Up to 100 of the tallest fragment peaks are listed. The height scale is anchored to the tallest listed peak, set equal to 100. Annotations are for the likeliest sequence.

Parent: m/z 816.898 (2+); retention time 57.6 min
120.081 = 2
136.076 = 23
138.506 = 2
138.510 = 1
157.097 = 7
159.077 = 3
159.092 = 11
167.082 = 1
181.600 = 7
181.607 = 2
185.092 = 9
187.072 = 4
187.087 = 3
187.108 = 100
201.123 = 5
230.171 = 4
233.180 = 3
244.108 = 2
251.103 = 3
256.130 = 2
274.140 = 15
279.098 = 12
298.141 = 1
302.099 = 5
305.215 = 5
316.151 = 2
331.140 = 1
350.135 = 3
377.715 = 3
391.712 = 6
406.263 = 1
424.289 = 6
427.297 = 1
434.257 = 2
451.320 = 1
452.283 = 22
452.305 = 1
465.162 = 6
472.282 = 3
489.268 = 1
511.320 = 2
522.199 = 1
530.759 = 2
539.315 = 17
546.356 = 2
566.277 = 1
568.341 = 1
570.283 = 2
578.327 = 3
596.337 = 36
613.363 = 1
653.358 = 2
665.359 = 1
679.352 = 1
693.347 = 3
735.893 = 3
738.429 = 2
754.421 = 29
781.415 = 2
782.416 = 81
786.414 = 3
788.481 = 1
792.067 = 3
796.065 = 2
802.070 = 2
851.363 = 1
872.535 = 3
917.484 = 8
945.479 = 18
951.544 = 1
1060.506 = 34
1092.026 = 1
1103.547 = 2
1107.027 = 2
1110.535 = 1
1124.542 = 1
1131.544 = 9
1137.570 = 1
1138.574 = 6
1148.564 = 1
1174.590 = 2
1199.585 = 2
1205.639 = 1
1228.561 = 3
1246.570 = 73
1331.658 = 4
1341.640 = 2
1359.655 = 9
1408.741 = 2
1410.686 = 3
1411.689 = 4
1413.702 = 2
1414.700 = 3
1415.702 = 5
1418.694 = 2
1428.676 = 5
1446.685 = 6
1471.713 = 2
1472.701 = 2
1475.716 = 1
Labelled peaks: 120.081: imm. F; 136.076: imm. Y; 157.097: int. SP-CO; 159.077: int. DA-CO; 159.092: imm. W; 167.082: int. SP-H2O; 185.092: int. SP; 187.072: int. DA; 187.108: y2; 201.123: int. LS; 244.108: int. GW; 251.103: int. YD-CO; 256.130: y3-H2O; 274.140: y3; 279.098: int. YD; 298.141: int. DLS-H2O; 302.099: int. DAD; 305.215: intact tag; 316.151: int. DLS; 331.140: int. SGW; 350.135: int. YDA; 424.289: a1; 452.283: b1; 465.162: int. YDAD; 511.320: a2; 522.199: int. GWYD; 539.315: b2; 568.341: a3; 578.327: b3-H2O; 596.337: b3; 754.421: a4; 782.416: b4; 917.484: a5; 945.479: b5; 1060.506: b6; 1103.547: a7; 1131.544: b7; 1228.561: b8-H2O; 1246.570: b8; 1331.658: a9; 1341.640: b9-H2O; 1359.655: b9; 1418.694: a10; 1428.676: b10-H2O; 1446.685: b10
Sequence: [TMTpro]-FSGWYDADLSPA - 99%
Mods: a TMTpro tag on the N-terminus | Chemical formula: C70[13C]7H106N14[15N]2O23 | Calculated mass: 1631.7792 Da | Intensity explained: 83% | Source protein: Phosphoglycerate mutase 1 (Pgam1, Q9DBJ1) | Position in protein: 22-33

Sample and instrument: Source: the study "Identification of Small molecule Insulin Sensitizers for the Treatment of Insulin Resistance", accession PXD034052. The material is from Mus musculus. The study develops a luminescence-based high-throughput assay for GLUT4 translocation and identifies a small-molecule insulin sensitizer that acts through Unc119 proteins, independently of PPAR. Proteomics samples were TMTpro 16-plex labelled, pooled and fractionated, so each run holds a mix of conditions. Sample details: multiplex: pooled TMTpro-16plex channels of mixed experimental conditions. For digestion, trypsin was used. Spectra were recorded on Orbitrap Eclipse using HCD fragmentation.